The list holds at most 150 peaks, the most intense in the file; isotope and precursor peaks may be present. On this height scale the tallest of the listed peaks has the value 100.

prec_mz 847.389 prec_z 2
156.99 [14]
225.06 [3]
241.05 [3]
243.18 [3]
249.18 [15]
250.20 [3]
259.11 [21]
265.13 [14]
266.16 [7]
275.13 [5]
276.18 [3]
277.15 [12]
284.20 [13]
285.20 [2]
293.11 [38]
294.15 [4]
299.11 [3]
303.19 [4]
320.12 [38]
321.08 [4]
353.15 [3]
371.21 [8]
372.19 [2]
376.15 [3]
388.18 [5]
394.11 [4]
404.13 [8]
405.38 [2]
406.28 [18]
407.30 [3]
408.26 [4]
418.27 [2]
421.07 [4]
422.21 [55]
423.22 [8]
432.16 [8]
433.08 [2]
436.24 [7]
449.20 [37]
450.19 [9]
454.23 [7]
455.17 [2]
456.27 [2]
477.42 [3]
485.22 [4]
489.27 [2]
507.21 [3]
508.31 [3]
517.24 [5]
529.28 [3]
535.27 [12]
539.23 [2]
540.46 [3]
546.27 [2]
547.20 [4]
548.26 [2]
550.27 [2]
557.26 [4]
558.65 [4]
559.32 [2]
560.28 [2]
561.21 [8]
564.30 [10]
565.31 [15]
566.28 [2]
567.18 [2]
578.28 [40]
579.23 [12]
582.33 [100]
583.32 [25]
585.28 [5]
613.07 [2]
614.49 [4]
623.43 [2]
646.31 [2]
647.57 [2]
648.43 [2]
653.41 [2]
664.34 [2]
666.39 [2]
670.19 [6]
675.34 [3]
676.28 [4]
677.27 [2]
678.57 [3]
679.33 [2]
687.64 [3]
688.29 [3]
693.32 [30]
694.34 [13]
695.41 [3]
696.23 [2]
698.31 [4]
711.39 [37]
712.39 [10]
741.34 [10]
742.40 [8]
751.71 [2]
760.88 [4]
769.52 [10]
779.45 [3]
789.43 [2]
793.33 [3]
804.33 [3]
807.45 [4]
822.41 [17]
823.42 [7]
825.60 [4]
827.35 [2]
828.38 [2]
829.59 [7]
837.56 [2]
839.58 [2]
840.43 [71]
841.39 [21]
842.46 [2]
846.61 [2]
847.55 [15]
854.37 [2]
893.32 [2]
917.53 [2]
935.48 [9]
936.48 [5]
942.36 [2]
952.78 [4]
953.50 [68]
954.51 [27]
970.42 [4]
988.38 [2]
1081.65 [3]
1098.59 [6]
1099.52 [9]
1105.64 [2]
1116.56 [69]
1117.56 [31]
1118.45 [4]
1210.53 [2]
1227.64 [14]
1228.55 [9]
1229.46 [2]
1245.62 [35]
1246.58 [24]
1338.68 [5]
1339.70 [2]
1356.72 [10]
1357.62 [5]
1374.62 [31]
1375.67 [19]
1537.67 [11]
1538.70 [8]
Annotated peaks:
mz,ion
156.99,b1
284.20,y2
320.12,b2
371.21,y3
372.19,y3 M+1
449.20,b3
450.19,b3 M+1
485.22,y4
550.27,a4
564.30,y5-H2O
565.31,y5-NH3
566.28,y5-NH3 M+1
578.28,b4
579.23,b4 M+1
582.33,y5
583.32,y5 M+1
693.32,y6-H2O
711.39,y6
712.39,y6 M+1
741.34,b5
769.52,y12²⁺
822.41,y7-H2O
840.43,y7
841.39,y7 M+1
854.37,b6
935.48,y8-H2O
953.50,y8
954.51,y8 M+1
1098.59,y9-H2O
1099.52,y9-NH3
1116.56,y9
1117.56,y9 M+1
1227.64,y10-H2O
1245.62,y10
1246.58,y10 M+1
1356.72,y11-H2O
1374.62,y11
1375.67,y11 M+1
1537.67,y12
1538.70,y12 M+1
Candidate peptides: {"(carb)-LYEEYLEEPNSHK": "90%"}
Chemical formula: C75H108N18O27; Calculated mass: 1692.7631 Da; Backbone bonds with an ion: 11 of 12; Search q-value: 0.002; Precursor neutral mass: 1692.763 Da; Order not fixed by the main ion series: H12-K13

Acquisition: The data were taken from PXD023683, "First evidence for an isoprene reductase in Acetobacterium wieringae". Sample conditions: organism: enrichment culture (Acetobacterium wieringae and Comamonas sp.); material: cells; medium: H2/bicarbonate minimal medium; treatment: no isoprene; time: 10 days. The protease here was trypsin. For these measurements the instrument was Orbitrap Fusion Lumos and fragmentation was done by HCD. Fragment masses are of low resolution, good to about 0.5 m/z.